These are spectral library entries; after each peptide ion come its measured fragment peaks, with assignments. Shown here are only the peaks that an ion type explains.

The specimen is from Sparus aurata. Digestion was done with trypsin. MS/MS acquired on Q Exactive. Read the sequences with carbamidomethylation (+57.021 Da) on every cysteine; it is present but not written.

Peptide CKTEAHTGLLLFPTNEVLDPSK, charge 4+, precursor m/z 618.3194
'171.11','0.10' [internal-GL];
'181.10','0.07' [internal-PT-H2O];
'199.11','0.11' [internal-PT];
'201.12','0.12' [internal-EV-CO];
'216.10','0.12' [internal-TN];
'226.08','0.08' [internal-NE-H2O];
'229.12','0.08' [internal-EV];
'234.14','0.18' [y2];
'244.09','0.12' [internal-NE];
'289.13','0.08' [b2];
'295.14','0.07' [internal-PTN-H2O];
'313.15','0.07' [internal-PTN];
'313.19','0.09' [y3-H2O];
'331.20','1.00' [y3];
'442.19','0.11' [internal-PTNE];
'443.20','0.16' [b8++];
'446.22','0.16' [y4];
'490.73','0.07' [b9-H2O++];
'499.74','0.39' [b9++];
'542.28','0.16' [y5-NH3];
'547.27','0.11' [b10-H2O++];
'550.28','0.09' [y10++];
'556.28','0.65' [b10++];
'559.31','0.32' [y5];
'603.81','0.14' [b11-H2O++];
'612.82','0.39' [b11++];
'658.37','0.22' [y6];
'677.35','0.07' [b12-H2O++];
'686.35','0.23' [b12++];
'726.36','0.17' [b13-NH3++];
'787.41','0.12' [y7];
'901.46','0.19' [y8];
'1002.50','0.10' [y9];
'1081.55','0.07' [y10-H2O];
'1099.55','0.11' [y10];
'1111.55','0.09' [b10];
'1224.63','0.10' [b11]
Conf.: very high

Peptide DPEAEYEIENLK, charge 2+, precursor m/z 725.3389
'102.06','0.69' [E immonium];
'129.10','0.27' [y1-H2O];
'130.09','0.16' [y1-NH3];
'136.08','0.42' [Y immonium];
'147.11','0.35' [y1];
'173.09','0.08' [internal-EA-CO];
'183.08','0.08' [internal-EA-H2O];
'185.09','0.85' [a2];
'195.08','0.23' [b2-H2O];
'199.11','0.23' [internal-PE-CO];
'201.09','0.17' [internal-EA];
'213.09','0.95' [b2];
'215.14','0.08' [internal-EI-CO];
'227.10','0.28' [internal-PE];
'243.13','0.07' [internal-EI];
'244.09','0.11' [internal-EN];
'260.20','0.17' [y2];
'293.11','0.15' [internal-EY];
'298.14','0.16' [internal-PEA];
'314.13','0.08' [a3];
'324.12','0.26' [b3-H2O];
'342.13','1.00' [b3];
'357.18','0.14' [internal-IEN];
'357.21','0.11' [y3-NH3];
'374.24','0.30' [y3];
'385.17','0.08' [a4];
'395.15','0.09' [b4-H2O];
'413.17','0.43' [b4];
'422.15','0.08' [internal-EYE];
'427.18','0.08' [internal-PEAE];
'485.27','0.13' [y4-H2O];
'493.19','0.10' [internal-EAEY];
'503.28','0.43' [y4];
'542.21','0.27' [b5];
'616.37','0.36' [y5];
'667.83','0.11' [y11++];
'705.27','0.08' [b6];
'745.41','0.32' [y6];
'834.31','0.09' [b7];
'908.47','0.66' [y7];
'1019.50','0.09' [y8-H2O];
'1037.51','0.45' [y8];
'1108.55','0.59' [y9];
'1237.59','0.20' [y10]
Conf.: very high

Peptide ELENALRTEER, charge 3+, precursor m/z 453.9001
'102.05','0.64' [a1];
'112.09','0.14' [R-NH3 immonium];
'158.09','0.16' [y1-NH3];
'175.12','0.59' [y1];
'215.14','0.44' [a2];
'225.12','0.22' [b2-H2O];
'304.16','0.45' [y2];
'345.68','0.17' [y5++];
'402.22','0.27' [y6++];
'437.74','0.44' [y7++];
'486.25','0.17' [y8-NH3++];
'494.76','0.77' [y8++];
'534.25','0.14' [y4];
'550.27','0.39' [y9-H2O++];
'550.77','0.40' [y9-NH3++];
'559.28','1.00' [y9++];
'615.82','0.12' [y10++];
'673.32','0.10' [y5-NH3];
'786.40','0.11' [y6-NH3]
Conf.: very high

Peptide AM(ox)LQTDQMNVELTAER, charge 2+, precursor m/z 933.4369
'175.12','0.93' [y1];
'219.08','0.94' [b2];
'332.16','0.30' [b3];
'476.24','0.50' [y4];
'589.33','0.40' [y5];
'718.37','0.51' [y6];
'931.48','0.48' [y8];
'1062.52','0.55' [y9];
'1190.57','0.42' [y10];
'1305.60','0.53' [y11];
'1388.65','0.27' [y12-H2O];
'1406.65','1.00' [y12];
'1647.78','0.41' [y14]
Conf.: very high

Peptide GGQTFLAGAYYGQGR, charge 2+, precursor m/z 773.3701
'115.05','0.10' [b2];
'120.08','0.25' [F immonium];
'129.07','0.09' [internal-AG];
'136.08','0.25' [Y immonium];
'175.12','0.27' [y1];
'186.09','0.07' [internal-GQ];
'215.11','0.06' [a3];
'221.13','0.07' [internal-TF-CO];
'232.14','0.07' [y2];
'243.11','0.17' [b3];
'249.12','0.15' [internal-TF];
'326.14','0.17' [b4-H2O];
'344.15','0.14' [b4];
'417.22','0.12' [y4];
'473.21','0.10' [b5-H2O];
'580.28','0.19' [y5];
'604.30','0.07' [b6];
'743.34','0.23' [y6];
'814.38','0.14' [y7];
'871.40','1.00' [y8];
'942.44','0.99' [y9];
'1055.52','0.69' [y10];
'1202.59','0.28' [y11];
'1303.64','0.13' [y12]
Conf.: high